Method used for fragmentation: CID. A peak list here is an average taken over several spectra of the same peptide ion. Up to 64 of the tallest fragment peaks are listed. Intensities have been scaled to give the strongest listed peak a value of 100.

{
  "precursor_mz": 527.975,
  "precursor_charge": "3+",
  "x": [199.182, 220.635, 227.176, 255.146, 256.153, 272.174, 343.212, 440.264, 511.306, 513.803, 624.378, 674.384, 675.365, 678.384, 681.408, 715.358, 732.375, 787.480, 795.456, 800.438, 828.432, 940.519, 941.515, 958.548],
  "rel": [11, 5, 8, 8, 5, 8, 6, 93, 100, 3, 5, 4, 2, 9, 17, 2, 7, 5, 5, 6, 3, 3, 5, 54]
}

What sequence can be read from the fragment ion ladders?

A neutral mass of 1580.903 Da follows from the precursor at m/z 527.975 with charge 3+.

We read the y series from the C-terminus, starting from water plus a proton (19.018):
y2 272.174: +253.156 = a gap, perhaps P + R
y3 343.212: +71.038 = A
y4 440.264: +97.052 = P
y5 511.306: +71.042 = A
y6 624.378: +113.072 = L/I
y7 681.408: +57.030 = G
y8 795.456: +114.048 = N
Subtracting the last y ion from MH+: 786.45 = an open gap

Reading the b ions from the N-terminus, with a proton (1.007) as the start:
b2 227.176: +226.169 = a gap consistent with L/I + L/I
b 674.384: +447.208 = an open gap
b 787.480: +113.096 = L/I
b 958.548: +171.068 = a gap, perhaps G + N

The steps fix [226.169 Da][447.208 Da]LNGLAPA[253.156 Da], where a mass stands for residues that they leave open. L is written for L/I.

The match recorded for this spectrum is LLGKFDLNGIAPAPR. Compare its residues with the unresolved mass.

LL weighs 226.168, for the gap of 226.169.
GKFD weighs 447.212, for the gap of 447.208.
PR weighs 253.154, for the gap of 253.156.
Total: 1580.904 Da calculated, 1580.903 Da from the precursor.

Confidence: very high
Peak identities: [(272.174, "y_2"), (343.212, "y_3"), (440.264, "y_4"), (220.635, "y_4++"), (511.306, "y_5"), (256.153, "y_5++"), (624.378, "y_6"), (681.408, "y_7"), (795.456, "y_8"), (678.384, "y_13++"), (227.176, "b_2"), (674.384, "b_6"), (787.480, "b_7"), (958.548, "b_9"), (255.146, "y_2-NH3"), (940.519, "b_9-H2O"), (941.515, "b_9-NH3"), (199.182, "a_2")]